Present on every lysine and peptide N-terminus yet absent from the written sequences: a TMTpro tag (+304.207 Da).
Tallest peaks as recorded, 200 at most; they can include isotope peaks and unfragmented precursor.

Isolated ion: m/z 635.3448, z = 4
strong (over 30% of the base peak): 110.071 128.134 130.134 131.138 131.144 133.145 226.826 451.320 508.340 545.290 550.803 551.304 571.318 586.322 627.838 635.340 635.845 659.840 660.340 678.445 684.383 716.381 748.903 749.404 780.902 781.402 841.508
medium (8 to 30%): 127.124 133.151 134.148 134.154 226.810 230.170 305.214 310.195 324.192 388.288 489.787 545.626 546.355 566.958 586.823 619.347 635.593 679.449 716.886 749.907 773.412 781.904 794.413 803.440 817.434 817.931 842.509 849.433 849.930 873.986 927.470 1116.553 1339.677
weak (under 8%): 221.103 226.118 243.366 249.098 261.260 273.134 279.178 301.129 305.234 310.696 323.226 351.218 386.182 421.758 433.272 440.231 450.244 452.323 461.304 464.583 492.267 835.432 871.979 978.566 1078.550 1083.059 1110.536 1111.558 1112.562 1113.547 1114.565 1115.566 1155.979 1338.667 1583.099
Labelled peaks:
- 508.340: y2 +KG
- 678.445: y4 +GI
- 841.508: y5 +Y
- 978.566: y6 +H
- 489.787: y6++
- 324.192: b3++ +GRE
- 550.803: b7++
- 586.322: b8++ +A
- 659.840: b9++ +M(+15.99)
- 716.381: b10++ +L
- 780.902: b11++ +E
- 849.433: b12++ +H
- 619.347: prec-CH4SO++++
- 635.340: prec++++
- 226.118: internal-PQ
- 273.134: internal-HY-CO
- 301.129: internal-HY
- 110.071: immonium H
- 305.214: intact tag
- 127.124: reporter
- 128.134: reporter
- 130.134: reporter
- 131.138: reporter
- 131.144: reporter
- 133.145: reporter
- 133.151: reporter
- 134.148: reporter
- 134.154: reporter
- 551.304: b7++ iso1
- 586.823: b8++ iso1
- 635.593: prec++++ iso1
- 635.845: prec++++ iso2
- 660.340: b9++ iso1
- 679.449: y4 iso1
- 716.886: b10++ iso1
- 781.402: b11++ iso1
- 781.904: b11++ iso2
- 842.509: y5 iso1
- 849.930: b12++ iso1
Proposed peptides:
* GREPQLDAM(+15.99)LEHYGIKG (0.99)
Modified residues: oxidation on M9
Formula: C99[13C]14H182N26[15N]4O33S
Calculated mass: 2537.3557 Da
Precursor mass error: -2.2 ppm
Explained intensity: 63%
Bond coverage: 9 of 16
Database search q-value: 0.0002
Neutral mass: 2537.350 Da

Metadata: Proteolysis was carried out with trypsin. Recorded on Orbitrap Fusion Lumos.